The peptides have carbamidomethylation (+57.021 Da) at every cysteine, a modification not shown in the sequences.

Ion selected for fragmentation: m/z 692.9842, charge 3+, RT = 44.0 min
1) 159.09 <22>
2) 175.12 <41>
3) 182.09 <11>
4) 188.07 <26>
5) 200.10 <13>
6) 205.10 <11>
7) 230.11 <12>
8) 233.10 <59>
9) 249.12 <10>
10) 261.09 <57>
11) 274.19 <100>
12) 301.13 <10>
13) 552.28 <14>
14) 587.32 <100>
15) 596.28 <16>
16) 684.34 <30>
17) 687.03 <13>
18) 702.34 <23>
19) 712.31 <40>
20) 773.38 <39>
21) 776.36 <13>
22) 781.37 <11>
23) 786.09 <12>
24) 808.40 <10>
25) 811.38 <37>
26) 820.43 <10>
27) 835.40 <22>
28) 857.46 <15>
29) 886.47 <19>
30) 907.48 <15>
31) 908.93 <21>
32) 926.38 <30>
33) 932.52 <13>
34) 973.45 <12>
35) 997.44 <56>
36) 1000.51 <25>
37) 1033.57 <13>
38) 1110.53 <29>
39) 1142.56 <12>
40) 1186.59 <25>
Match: MEFTQSDKLADVCYDVR
Chance of being right: 99%
Calculated mass: 2075.9292 Da; Explained intensity: 50%; Backbone bonds with an ion: 10 of 16; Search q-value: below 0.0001; Taxon: Frankia alni; Precursor neutral mass: 2075.931 Da
What each peak is: 175.12 (y1), 230.11 (internal-TQ), 233.10 (a2), 249.12 (internal-FT), 261.09 (b2), 274.19 (y2), 552.28 (y4), 712.31 (y5), 776.36 (y13-NH3^2), 811.38 (y6), 835.40 (y14^2), 908.93 (y15^2), 973.45 (y16^2), 997.44 (y8), 1110.53 (y9)
Likely also present: QAWNLADPESVR (2+), giving 200.10 (b2), 587.32 (y5), 702.34 (y6), 773.38 (y7), 886.47 (y8), 1000.51 (y9), 1186.59 (y10)

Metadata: The sample derives from Frankia alni ACN14a. Proteins were digested with trypsin. Acquired on Q Exactive.